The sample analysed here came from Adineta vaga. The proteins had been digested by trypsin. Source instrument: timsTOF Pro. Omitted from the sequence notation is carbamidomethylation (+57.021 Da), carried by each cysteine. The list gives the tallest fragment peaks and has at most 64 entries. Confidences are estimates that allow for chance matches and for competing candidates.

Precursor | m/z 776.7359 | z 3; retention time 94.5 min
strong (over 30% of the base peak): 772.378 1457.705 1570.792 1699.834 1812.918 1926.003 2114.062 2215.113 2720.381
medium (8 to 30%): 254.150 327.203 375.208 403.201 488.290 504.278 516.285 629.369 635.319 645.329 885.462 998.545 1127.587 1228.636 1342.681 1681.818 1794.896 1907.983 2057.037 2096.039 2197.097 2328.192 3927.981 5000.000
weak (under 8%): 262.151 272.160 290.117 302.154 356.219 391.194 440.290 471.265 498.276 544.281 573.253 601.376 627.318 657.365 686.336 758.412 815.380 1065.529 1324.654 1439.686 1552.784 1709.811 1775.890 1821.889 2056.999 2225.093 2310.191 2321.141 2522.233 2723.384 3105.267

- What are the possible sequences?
  ITGMLLEIDNTELLHMLESR
Confidence: 99%

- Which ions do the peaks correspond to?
  254.150,b(3)-H2O
262.151,y(2)
272.160,b(3)
290.117,internal-TGM
302.154,internal-GML
356.219,internal-LLE
375.208,a(4)
391.194,y(3)
403.201,b(4)
488.290,a(5)
498.276,b(5)-H2O
504.278,y(4)
516.285,b(5)
601.376,a(6)
629.369,b(6)
635.319,y(5)
758.412,b(7)
772.378,y(6)
885.462,y(7)
998.545,y(8)
1127.587,y(9)
1228.636,y(10)
1342.681,y(11)
1439.686,y(12)-H2O
1457.705,y(12)
1552.784,y(13)-H2O
1570.792,y(13)
1681.818,y(14)-H2O
1699.834,y(14)
1794.896,y(15)-H2O
1812.918,y(15)
1907.983,y(16)-H2O
1926.003,y(16)
2057.037,y(17)
2096.039,y(18)-H2O
2114.062,y(18)
2197.097,y(19)-H2O
2215.113,y(19)
2328.192,prec